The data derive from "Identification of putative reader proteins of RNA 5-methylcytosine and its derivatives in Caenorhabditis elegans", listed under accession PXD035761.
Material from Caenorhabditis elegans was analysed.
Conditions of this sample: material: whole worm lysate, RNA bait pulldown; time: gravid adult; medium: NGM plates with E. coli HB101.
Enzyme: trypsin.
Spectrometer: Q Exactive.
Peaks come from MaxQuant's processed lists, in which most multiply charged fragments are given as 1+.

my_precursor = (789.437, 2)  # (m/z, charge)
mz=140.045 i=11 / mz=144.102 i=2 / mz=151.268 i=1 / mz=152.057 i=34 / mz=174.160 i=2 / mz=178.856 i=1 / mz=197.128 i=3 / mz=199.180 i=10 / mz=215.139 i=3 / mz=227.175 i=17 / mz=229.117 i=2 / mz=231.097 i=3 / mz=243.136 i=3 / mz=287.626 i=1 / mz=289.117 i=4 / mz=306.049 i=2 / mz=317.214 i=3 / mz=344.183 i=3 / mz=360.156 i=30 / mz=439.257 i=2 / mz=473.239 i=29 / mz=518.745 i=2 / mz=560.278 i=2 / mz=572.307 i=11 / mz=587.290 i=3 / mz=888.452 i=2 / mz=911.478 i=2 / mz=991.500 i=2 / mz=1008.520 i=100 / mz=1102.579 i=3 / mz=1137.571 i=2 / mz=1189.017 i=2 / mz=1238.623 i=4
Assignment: LLLTEPPLNPNSNR, 90%
Elemental formula: C69H116N20O22 | Calculated monoisotopic mass: 1576.8573 Da | Explained intensity: 51% | Cleavages seen: 6 of 13 | Protein match: Actin-related protein 2 (arx-2, P53489) | Location: 107-120 | Species: Caenorhabditis elegans | Residues whose order the peaks leave open: P7-N9, P10-R14
Peak annotations: 197.128 internal LT-H2O; 199.180 a2; 215.139 internal LT; 227.175 b2; 231.097 internal TE; 344.183 internal LTE; 560.278 y10-H2O++; 587.290 y5; 911.478 y8; 991.500 y9-NH3; 1008.520 y9; 1137.571 y10; 1238.623 y11